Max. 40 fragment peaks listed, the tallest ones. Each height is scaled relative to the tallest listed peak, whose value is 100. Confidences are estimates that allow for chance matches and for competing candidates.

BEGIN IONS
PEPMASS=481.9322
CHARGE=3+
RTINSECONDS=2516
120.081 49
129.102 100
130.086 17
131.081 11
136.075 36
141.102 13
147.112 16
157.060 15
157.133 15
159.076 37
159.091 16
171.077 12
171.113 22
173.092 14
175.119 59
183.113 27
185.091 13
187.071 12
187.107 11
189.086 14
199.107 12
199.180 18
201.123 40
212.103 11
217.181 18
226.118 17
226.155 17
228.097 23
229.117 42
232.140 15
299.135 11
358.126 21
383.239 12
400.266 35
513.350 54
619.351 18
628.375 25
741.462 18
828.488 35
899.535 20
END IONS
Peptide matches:
- LDASSAASLDIPKR - 99%
Elemental formula: C61H106N18O22; Theoretical neutral mass: 1442.7729 Da; Matched intensity: 35%; Cleavages seen: 8 of 13; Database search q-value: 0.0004; Residues the ladder does not order: L1-D2, A3-A6, P12-K13
Fragment ions:
- y1+, 175.119
- a2+, 201.123
- b2+, 229.117
- y3-NH3+, 383.239
- y3+, 400.266
- y4+, 513.350
- y5+, 628.375
- y6+, 741.462
- y7+, 828.488
- y8+, 899.535

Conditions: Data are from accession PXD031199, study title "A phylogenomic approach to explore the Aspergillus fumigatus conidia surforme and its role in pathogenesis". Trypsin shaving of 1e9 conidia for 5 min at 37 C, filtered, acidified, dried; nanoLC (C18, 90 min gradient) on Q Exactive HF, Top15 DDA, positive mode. The sample: material: conidial surface peptides (trypsin shaving); medium: potato dextrose agar. The protease used was trypsin. The data come from Q Exactive HF.